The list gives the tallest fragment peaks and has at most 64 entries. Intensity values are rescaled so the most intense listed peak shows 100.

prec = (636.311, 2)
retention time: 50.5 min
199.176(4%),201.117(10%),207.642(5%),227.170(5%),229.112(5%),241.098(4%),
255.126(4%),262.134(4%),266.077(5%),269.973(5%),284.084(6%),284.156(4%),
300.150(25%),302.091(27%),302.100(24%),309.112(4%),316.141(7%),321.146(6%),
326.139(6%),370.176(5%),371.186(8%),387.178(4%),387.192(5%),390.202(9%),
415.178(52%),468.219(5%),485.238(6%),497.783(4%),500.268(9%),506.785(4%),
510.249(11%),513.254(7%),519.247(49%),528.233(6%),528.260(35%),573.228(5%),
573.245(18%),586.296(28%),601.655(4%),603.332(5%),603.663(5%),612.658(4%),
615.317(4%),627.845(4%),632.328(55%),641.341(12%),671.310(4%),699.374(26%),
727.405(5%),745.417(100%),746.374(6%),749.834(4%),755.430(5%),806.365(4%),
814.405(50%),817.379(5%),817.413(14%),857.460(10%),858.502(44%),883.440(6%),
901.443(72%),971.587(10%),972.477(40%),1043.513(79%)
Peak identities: 586.296 (y4) | 699.374 (y5 +I) | 814.405 (y6 +D) | 901.443 (y7 +S) | 972.477 (y8 +A) | 1043.513 (y9 +A) | 300.150 (b3 +DIA) | 371.186 (b4 +A) | 573.245 (b6 +SD) | 468.219 (y3-NH3) | 883.440 (y7-H2O) | 513.254 (y9-H2O²⁺)
Shortlist:
1) DIAASDITFYR [99%]
Theoretical neutral mass: 1270.6194 Da
Matched intensity: 36%
Bonds covered: 6 of 10
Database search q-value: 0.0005
Measured neutral mass: 1270.607 Da
Cleavage: one end was not made by the enzyme
Stretches of unproven order: D1-I2, T8-R11

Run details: enzyme=trypsin.